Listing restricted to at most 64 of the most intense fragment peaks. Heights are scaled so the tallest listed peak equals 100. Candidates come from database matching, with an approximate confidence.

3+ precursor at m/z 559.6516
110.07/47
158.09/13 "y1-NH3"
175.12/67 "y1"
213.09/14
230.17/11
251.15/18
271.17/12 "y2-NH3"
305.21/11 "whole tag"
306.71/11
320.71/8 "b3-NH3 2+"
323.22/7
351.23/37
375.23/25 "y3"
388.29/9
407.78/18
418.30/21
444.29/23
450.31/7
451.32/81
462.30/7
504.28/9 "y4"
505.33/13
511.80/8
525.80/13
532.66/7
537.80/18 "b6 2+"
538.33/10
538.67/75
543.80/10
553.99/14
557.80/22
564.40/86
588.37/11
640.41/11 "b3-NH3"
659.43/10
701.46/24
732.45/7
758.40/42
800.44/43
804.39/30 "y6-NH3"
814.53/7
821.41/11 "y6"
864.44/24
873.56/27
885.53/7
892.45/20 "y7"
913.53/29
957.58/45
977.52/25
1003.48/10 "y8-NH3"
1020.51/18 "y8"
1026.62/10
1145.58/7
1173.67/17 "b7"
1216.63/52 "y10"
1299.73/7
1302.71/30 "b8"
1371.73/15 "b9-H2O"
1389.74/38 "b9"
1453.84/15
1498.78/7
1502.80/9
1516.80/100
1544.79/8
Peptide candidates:
1. (tmtpro)-RPVQAW(diox)VESLR: 90%
Modified residues: a TMTpro tag on the N-terminus and dioxidation on W6
Molecular formula: C68[13C]7H122N20[15N]2O21
Error: -0.0 ppm
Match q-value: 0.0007
Taxon: Mus musculus
Neutral mass: 1675.933 Da
Residues the ladder does not order: P2-V3

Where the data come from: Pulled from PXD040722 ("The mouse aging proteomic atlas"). The analysed material came from Mus musculus. Sample conditions: strain: C57BL/6J; genotype: wild type; mixed in run: ages 6, 15, 24 and 30 months. The digesting enzyme was trypsin. Measured on Orbitrap Fusion Lumos.